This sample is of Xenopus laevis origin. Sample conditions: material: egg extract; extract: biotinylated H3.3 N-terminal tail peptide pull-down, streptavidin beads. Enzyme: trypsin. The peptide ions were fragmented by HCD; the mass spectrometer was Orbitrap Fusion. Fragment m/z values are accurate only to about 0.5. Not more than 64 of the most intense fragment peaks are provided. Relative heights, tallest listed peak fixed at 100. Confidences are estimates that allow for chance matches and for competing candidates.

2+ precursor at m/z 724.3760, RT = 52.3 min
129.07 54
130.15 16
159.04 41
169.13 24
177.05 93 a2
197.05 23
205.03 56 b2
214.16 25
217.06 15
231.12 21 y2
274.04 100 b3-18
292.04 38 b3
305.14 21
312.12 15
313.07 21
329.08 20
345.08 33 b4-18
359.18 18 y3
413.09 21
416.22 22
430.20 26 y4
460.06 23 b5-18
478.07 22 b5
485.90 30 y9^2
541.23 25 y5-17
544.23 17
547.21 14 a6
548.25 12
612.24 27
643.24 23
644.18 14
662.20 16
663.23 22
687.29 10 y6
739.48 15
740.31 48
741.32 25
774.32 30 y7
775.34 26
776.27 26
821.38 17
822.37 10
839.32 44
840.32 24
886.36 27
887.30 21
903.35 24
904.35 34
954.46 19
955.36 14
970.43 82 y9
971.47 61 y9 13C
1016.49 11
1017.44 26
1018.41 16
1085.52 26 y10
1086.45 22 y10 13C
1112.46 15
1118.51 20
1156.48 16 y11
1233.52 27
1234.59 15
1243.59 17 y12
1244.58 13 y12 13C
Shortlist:
* GFSADPVSEQAKVI [0.99]
Mods: none
Error: +1.4 ppm
Matched intensity: 45%
Backbone bonds with an ion: 9 of 13
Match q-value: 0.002